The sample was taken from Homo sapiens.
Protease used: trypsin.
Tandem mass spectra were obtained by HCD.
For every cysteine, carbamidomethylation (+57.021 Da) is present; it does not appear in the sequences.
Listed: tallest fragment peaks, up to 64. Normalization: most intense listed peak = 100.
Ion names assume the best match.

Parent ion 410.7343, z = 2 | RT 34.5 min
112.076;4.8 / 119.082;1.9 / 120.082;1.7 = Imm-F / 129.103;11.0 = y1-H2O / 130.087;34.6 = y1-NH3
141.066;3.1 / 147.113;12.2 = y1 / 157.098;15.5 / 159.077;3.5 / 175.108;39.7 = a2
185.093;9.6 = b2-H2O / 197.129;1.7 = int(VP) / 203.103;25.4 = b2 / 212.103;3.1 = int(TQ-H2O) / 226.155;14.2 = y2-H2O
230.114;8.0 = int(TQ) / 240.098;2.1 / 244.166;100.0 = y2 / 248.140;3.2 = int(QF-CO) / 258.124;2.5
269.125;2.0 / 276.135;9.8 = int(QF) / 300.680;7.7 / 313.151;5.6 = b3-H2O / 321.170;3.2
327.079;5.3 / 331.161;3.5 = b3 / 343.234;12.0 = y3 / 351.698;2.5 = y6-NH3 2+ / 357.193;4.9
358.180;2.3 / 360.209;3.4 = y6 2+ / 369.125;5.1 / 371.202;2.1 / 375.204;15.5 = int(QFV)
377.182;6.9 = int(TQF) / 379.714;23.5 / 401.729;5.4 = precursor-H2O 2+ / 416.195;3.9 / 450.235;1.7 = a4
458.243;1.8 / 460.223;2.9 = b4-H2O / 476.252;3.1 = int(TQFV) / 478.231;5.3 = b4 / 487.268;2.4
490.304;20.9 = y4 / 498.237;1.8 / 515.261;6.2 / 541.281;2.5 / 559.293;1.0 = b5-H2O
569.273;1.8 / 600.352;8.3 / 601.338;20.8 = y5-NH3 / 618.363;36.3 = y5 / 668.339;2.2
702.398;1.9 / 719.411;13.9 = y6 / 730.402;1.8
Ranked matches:
- TTQFVPK	99%
Modifications: none | Chemical formula: C38H61N9O11 | Calculated monoisotopic mass: 819.4491 Da | Mass error: +6.1 ppm | Protein's organism: Homo sapiens | Neutral mass: 819.454 Da | Order taken from the database: none